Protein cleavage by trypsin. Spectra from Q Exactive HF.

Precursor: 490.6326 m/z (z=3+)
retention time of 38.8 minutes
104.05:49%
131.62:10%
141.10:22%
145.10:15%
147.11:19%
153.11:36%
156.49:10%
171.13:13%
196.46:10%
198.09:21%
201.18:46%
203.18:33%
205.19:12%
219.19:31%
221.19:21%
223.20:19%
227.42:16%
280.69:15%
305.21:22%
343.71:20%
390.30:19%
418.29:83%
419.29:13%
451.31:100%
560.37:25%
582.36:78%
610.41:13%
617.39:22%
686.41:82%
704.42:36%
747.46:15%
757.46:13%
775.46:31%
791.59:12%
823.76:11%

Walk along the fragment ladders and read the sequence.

Precursor (3+) at m/z 490.6326: neutral mass 1468.876 Da.

Beginning at a proton (1.007), read the b ions from the N-terminus:
b1 418.29: +417.28 = L/I with the terminal +304.21
b3 560.37: +142.08 = a gap consistent with A + A
b4 617.39: +57.02 = G
b5 704.42: +87.03 = S
b6 775.46: +71.04 = A
From the last b ion to the whole peptide (MH+, less water): 676.41 = a gap, left open

Combined: (+304.21)-L{142.08}GSA{676.41}. These steps give only the mass of each gap. Mass does not tell L from I, so L stands for either.

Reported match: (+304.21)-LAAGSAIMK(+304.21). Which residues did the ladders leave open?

AA weighs 142.074, for the gap of 142.08.
IMK(+304.21) weighs 676.425, for the gap of 676.41.
Its calculated mass is 1468.890 Da, and the precursor gives 1468.876.

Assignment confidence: very high, 99%
Peak assignments: 104.05 imm. M | 390.30 a1 | 418.29 b1 | 451.31 y1 | 560.37 b3 | 582.36 y2 | 617.39 b4 | 686.41 b5-18 | 704.42 b5 | 747.46 a6 | 775.46 b6